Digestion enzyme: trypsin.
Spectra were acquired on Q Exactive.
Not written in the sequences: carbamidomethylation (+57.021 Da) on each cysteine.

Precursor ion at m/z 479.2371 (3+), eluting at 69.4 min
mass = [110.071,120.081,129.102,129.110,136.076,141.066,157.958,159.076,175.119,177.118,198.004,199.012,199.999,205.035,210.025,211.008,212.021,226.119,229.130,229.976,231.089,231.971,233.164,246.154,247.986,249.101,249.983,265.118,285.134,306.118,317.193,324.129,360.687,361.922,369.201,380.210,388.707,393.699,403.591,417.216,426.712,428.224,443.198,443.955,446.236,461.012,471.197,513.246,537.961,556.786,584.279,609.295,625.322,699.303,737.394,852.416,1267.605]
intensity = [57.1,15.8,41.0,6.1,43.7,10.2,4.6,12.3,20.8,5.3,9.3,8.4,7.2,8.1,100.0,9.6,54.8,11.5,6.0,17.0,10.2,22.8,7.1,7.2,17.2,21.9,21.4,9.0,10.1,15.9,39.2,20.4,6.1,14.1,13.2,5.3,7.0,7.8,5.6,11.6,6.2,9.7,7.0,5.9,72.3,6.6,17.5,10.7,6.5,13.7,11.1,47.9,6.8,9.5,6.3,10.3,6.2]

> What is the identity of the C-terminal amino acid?
R, arginine.

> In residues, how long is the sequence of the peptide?
A total of 12 residues.

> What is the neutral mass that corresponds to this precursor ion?
1434.689 Da, where the mass equals 3 times (m/z − 1.00728).

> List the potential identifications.
1) GEHFLDKYEAAR 99%

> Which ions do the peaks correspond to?
175.119  y(1)
246.154  y(2)
317.193  y(3)
446.236  y(4)
609.295  y(5)
737.394  y(6)
369.201  y(6)^2
852.416  y(7)
426.712  y(7)^2
556.786  y(9)^2
625.322  y(10)^2
417.216  y(10)^3
324.129  b(3)
471.197  b(4)
584.279  b(5)
699.303  b(6)
229.130  y(2)-NH3
428.224  y(4)-H2O
360.687  y(6)-NH3^2
306.118  b(3)-H2O
159.076  a(2)
285.134  internal-HF
513.246  internal-HFLD
110.071  imm. H
120.081  imm. F
136.076  imm. Y